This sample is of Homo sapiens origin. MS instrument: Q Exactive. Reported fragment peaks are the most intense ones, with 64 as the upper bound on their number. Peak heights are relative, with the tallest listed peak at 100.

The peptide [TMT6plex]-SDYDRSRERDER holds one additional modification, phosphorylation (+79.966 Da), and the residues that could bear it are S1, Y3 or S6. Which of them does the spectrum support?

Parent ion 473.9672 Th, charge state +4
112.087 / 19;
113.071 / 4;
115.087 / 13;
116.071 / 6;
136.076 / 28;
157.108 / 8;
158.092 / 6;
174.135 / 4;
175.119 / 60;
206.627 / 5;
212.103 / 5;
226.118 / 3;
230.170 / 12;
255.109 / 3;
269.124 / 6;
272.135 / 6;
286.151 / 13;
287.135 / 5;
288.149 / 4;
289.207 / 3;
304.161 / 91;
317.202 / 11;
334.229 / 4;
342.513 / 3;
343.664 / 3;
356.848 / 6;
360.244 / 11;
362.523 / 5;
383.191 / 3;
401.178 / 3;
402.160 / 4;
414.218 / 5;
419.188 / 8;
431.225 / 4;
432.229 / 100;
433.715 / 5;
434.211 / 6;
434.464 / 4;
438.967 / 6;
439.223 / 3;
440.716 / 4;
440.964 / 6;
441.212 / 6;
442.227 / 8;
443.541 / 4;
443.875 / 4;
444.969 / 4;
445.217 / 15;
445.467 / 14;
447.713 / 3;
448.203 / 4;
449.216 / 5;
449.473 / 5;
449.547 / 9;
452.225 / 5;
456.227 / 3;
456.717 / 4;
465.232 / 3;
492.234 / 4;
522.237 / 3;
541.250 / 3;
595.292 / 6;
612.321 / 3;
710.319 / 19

Modification site S6, peptide [TMT6plex]-SDYDRS[Phospho]RERDER. b(5)^2 at 433.715, b(3) at 595.292 and b(4) at 710.319 will fit S6 but will not fit Y3. Ion(s) b(1) at 317.202, b(2) at 432.229 and b(4) at 710.319: match for S6, no match for S1.

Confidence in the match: 99%
What each peak is:
b(2): 432.229
y(2): 304.161
y(1): 175.119
Y immonium: 136.076
R-NH3 immonium: 112.087
b(4): 710.319
y(2)-H2O: 286.151
cleaved tag: 230.170
b(1): 317.202
y(1)-H2O: 157.108
y(3): 419.188
b(3): 595.292
y(1)-NH3: 158.092
internal DR: 272.135
y(2)-NH3: 287.135
b(5)^2: 433.715
parent-H3PO4^4: 449.473
b(2)-H2O: 414.218
y(4)^2: 288.149
y(3)-NH3: 402.160
y(3)-H2O: 401.178
y(5)-H2O^2: 343.664
a(1): 289.207
y(7)-H3PO4^2: 465.232